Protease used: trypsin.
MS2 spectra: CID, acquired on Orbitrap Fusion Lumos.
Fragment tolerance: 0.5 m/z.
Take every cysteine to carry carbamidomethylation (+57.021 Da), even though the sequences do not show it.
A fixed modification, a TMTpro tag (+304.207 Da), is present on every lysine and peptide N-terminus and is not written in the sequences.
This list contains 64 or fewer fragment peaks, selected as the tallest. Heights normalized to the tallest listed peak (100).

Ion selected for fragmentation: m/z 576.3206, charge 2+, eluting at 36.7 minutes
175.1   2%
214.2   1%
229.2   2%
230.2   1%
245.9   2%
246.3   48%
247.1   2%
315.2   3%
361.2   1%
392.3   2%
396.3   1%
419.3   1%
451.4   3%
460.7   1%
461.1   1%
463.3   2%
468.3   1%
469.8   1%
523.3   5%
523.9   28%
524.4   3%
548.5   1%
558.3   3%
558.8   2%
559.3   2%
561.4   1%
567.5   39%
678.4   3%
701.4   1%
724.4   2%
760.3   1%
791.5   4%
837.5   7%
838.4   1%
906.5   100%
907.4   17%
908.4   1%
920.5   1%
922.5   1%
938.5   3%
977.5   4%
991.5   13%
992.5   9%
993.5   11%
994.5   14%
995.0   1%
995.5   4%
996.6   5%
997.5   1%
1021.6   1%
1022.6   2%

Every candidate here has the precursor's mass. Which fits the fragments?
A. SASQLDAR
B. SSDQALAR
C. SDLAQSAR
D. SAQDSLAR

A - SASQLDAR.

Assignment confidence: 0.98
Labelled peaks: 906.5 b6, 246.3 y2, 567.5 prec-H2O^2, 907.4 b6 iso1, 977.5 b7, 791.5 b5, 678.4 b4, 463.3 b2, 392.3 b1, 361.2 y3